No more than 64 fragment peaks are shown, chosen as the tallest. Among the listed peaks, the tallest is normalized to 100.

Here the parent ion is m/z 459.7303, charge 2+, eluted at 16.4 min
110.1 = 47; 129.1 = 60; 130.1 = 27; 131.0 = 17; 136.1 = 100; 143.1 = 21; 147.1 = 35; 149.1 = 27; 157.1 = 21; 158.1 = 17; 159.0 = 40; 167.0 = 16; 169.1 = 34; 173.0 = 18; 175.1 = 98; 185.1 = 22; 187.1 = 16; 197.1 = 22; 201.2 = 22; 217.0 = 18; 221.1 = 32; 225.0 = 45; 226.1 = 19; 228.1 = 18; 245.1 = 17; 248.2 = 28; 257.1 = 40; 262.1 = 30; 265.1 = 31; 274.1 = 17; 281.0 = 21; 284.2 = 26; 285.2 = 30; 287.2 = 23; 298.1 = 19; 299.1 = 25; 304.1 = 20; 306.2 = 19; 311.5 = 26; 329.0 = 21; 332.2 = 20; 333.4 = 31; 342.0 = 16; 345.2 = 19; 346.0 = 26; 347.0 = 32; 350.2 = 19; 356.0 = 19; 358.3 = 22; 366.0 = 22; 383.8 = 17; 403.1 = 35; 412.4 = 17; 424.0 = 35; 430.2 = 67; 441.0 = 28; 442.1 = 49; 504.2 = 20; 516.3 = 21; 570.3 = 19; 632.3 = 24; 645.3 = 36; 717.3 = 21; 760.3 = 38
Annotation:
175.1  y1
304.1  y2
403.1  y3
516.3  y4
645.3  y5
760.3  y6
159.0  b2
274.1  b3
Possible peptides:
- ASDELVER - 0.99
Modifications: none
Formula: C37H63N11O16
Calculated monoisotopic mass: 917.4454 Da
Mass error: +0.7 ppm
Intensity explained: 17%
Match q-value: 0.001
Organism: Homo sapiens
Observed mass: 917.446 Da
Order taken from the database: A1-S2

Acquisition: The sample under study is from Homo sapiens. The study examines how the transcription factor PRDM1 controls human NK-cell differentiation and stimulation. Proteins near PRDM1 were labelled by APEX2 proximity biotinylation in NK cells expressing APEX2-tagged PRDM1. The cells were cultured with feeder cells for 7 or 28 days before the labelled proteins were identified. Proteins were cut into peptides with trypsin. Fragmentation was carried out by HCD, with Orbitrap Fusion Lumos as the instrument. The fragment scans are low resolution (about ±0.5 m/z).